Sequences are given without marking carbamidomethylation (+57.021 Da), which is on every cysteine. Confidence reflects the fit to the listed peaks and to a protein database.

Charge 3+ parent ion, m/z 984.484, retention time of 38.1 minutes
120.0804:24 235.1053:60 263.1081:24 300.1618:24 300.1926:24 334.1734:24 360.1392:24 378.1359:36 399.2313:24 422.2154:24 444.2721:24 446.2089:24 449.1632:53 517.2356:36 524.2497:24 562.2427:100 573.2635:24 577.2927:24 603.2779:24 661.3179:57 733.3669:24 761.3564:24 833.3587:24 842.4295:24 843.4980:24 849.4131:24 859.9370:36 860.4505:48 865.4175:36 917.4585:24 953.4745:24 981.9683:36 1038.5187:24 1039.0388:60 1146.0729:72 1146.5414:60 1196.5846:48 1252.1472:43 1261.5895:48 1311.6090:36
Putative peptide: DFDALVSQLEDPSFFKELHGDEALTK
Estimated confidence: 90%
Mods: none
Formula: C133H199N31O45
Calculated mass: 2950.4236 Da
Bond coverage: 9 of 25
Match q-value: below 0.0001
Order not fixed by the main ion series: D1-D3, S7-Q8, P12-H19, G20-K26
Assignments: 733.3669 = y7 | 859.9370 = y15²⁺ | 917.4585 = y16²⁺ | 981.9683 = y17²⁺ | 1038.5187 = y18²⁺ | 1146.0729 = y20²⁺ | 1252.1472 = y22²⁺ | 378.1359 = b3 | 449.1632 = b4 | 562.2427 = b5 | 661.3179 = b6 | 235.1053 = a2 | 300.1926 = int LVS | 120.0804 = Imm-F

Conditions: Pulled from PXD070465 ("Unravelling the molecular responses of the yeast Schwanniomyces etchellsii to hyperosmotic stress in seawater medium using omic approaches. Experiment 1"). Sample conditions: organism: Schwanniomyces etchellsii; strain: CECT 11406; material: yeast cells. Enzymatic digestion was performed using trypsin. The instrument in this experiment was TripleTOF 6600+.